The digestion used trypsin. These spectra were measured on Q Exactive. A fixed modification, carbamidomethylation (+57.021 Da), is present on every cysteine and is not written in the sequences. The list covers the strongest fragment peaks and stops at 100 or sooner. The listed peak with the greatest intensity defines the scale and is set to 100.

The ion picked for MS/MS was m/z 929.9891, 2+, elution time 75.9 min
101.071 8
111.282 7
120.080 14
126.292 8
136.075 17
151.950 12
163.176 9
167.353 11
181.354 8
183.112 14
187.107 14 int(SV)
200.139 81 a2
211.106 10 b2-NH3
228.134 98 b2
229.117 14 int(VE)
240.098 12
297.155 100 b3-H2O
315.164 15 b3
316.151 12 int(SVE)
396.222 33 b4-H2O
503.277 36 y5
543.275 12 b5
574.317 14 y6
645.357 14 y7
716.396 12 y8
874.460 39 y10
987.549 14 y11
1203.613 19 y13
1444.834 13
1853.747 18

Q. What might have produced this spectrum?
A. NLSVEIDTLASAAAGAVEK [almost certain]

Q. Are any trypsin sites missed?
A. None.

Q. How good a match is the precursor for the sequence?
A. Since the calculated m/z is 929.9915, the error works out to -2.5 ppm.

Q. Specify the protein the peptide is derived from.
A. Methyl-accepting chemotaxis protein (HMPREF9195_02352, A0AA87TDW5, Treponema medium), residues 571 to 589.

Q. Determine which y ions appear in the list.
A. y5, y6, y7, y8, y10, y11 and y13.